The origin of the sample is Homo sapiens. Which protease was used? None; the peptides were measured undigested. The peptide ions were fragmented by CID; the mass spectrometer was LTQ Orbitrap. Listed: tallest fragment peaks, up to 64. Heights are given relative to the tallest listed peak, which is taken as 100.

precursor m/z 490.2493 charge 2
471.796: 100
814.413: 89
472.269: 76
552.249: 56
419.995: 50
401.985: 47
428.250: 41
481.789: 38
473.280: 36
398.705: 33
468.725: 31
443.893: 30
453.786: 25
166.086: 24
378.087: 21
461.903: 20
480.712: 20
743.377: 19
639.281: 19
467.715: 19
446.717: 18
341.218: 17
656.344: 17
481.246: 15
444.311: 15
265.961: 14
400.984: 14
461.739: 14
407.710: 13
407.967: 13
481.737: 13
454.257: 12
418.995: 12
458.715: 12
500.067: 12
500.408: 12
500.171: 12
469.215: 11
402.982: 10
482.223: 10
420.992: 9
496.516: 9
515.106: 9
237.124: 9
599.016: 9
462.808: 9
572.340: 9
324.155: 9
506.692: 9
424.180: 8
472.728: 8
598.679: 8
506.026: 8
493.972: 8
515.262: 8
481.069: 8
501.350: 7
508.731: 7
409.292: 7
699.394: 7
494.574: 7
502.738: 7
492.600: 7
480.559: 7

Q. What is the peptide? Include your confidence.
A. VQISPMSAF
Confidence in the match: very high, 99%
Other candidates: none in contention

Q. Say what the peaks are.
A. 166.086 (y1), 237.124 (y2), 324.155 (y3), 341.218 (b3), 428.250 (b4), 481.246 (precursor-H2O++), 481.737 (precursor-NH3++), 552.249 (y5), 639.281 (y6), 656.344 (b6), 743.377 (b7), 814.413 (b8)

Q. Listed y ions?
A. y1, y2, y3, y5 and y6.

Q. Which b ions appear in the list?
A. b3, b4, b6, b7 and b8.

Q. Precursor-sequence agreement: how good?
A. The mass error is -0.4 ppm, as the calculated m/z is 490.2495.

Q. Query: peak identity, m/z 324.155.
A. The m/z 324.155 peak is y3, meaning the last 3 residues (SAF), charge 1+.